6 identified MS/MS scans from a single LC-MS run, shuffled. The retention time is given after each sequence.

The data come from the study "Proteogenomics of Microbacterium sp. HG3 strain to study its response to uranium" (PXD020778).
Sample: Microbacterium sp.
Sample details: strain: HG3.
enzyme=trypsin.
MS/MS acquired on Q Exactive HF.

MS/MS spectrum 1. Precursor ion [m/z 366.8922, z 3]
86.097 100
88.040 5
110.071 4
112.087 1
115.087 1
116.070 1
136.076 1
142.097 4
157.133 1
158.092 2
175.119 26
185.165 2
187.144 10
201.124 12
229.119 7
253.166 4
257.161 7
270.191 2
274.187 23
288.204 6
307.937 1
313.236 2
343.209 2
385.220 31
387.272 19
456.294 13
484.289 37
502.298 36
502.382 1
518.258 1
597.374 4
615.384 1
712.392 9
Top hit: LRDVLDIVR 0.99
Annotated peaks:
175.12,y1
274.19,y2
387.27,y3
502.30,y4
615.38,y5
270.19,b2
385.22,b3
484.29,b4
597.37,b5
158.09,y1-NH3
257.16,y2-NH3
253.17,b2-NH3
456.29,a4
201.12,internal-LD-CO
229.12,internal-LD
86.10,immonium L/I
88.04,immonium D
112.09,immonium R-NH3
RT: 50.1 min

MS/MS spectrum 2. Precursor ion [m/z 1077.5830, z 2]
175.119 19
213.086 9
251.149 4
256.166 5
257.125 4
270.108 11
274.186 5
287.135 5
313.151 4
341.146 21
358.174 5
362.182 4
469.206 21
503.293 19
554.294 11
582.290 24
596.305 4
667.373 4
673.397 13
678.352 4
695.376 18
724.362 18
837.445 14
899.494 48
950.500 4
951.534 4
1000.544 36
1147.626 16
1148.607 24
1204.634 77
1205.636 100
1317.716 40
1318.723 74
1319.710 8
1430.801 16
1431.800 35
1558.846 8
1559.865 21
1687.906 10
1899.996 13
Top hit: AALPDGAQLLGFTPEAVGTAVR 0.99
Annotated peaks:
175.12,y1
274.19,y2
503.29,y5
673.40,y7
899.49,y9
1000.54,y10
1204.63,y12
1317.72,y13
1430.80,y14
1558.85,y15
256.17,b3
596.31,b7
724.36,b8
837.45,b9
213.09,internal-PD
257.13,internal-GAQ
270.11,internal-PDG
341.15,internal-PDGA
469.21,internal-PDGAQ
582.29,internal-PDGAQL
1205.64,y12 isotope
RT: 97.1 min

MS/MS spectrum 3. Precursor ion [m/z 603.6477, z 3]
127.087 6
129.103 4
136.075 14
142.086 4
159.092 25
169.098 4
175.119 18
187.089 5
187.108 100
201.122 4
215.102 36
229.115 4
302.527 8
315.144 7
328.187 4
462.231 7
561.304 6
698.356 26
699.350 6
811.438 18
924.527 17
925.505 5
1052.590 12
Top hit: DVLDAGWQLLHVTGER 0.99
Annotated peaks:
175.12,y1
462.23,y4
561.30,y5
698.36,y6
811.44,y7
924.53,y8
1052.59,y9
215.10,b2
328.19,b3
187.11,a2
201.12,internal-VT
315.14,internal-WQ
159.09,immonium W
RT: 97.6 min

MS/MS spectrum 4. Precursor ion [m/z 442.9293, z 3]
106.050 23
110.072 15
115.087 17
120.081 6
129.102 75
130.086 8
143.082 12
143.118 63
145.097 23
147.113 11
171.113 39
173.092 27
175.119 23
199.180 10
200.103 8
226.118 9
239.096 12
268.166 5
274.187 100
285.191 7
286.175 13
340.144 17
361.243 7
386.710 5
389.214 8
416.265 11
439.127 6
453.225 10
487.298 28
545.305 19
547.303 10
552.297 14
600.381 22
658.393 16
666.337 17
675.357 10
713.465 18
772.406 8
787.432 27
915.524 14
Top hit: VAAGLKELGVDVR 0.99
Annotated peaks:
175.12,y1
274.19,y2
389.21,y3
545.31,y5
658.39,y6
787.43,y7
915.52,y8
171.11,b2
143.12,a2
200.10,internal-AAG
RT: 41.4 min

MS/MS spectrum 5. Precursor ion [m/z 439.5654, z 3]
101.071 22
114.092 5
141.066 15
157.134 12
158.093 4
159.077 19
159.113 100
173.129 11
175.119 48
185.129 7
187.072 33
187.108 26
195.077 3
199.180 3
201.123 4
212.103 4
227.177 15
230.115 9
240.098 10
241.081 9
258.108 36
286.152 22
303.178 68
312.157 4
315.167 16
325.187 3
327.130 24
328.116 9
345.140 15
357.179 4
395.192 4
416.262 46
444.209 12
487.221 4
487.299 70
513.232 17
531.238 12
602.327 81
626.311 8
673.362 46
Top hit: SVQESIADAIQR 0.99
Annotated peaks:
175.12,y1
303.18,y2
416.26,y3
487.30,y4
602.33,y5
673.36,y6
187.11,b2
315.17,b3
444.21,b4
531.24,b5
158.09,y1-NH3
286.15,y2-NH3
513.23,b5-H2O
626.31,b6-H2O
159.11,a2
157.13,internal-IA-CO
159.08,internal-AD-CO
173.13,internal-SI-CO
185.13,internal-IA
187.07,internal-AD
201.12,internal-SI
230.12,internal-QE-CO
240.10,internal-QE-H2O
258.11,internal-QE
327.13,internal-QES-H2O
345.14,internal-QES
357.18,internal-VQE
101.07,immonium Q
RT: 53.1 min

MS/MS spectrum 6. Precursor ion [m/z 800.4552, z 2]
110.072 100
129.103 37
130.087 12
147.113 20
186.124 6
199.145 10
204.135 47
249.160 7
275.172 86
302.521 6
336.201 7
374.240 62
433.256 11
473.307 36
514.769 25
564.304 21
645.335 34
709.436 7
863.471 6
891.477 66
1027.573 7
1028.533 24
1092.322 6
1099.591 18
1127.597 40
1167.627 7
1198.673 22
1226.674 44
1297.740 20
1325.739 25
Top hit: YIRPDFVHVVVAGK 0.99
Annotated peaks:
147.11,y1
204.14,y2
275.17,y3
374.24,y4
473.31,y5
709.44,y7
433.26,b3
645.34,b5
891.48,b7
1028.53,b8
514.77,b8++
1127.60,b9
564.30,b9++
1226.67,b10
1325.74,b11
129.10,y1-H2O
130.09,y1-NH3
186.12,y2-H2O
249.16,a2
1198.67,a10
1297.74,a11
199.15,internal-VV
336.20,internal-VHV
110.07,immonium H
RT: 46.9 min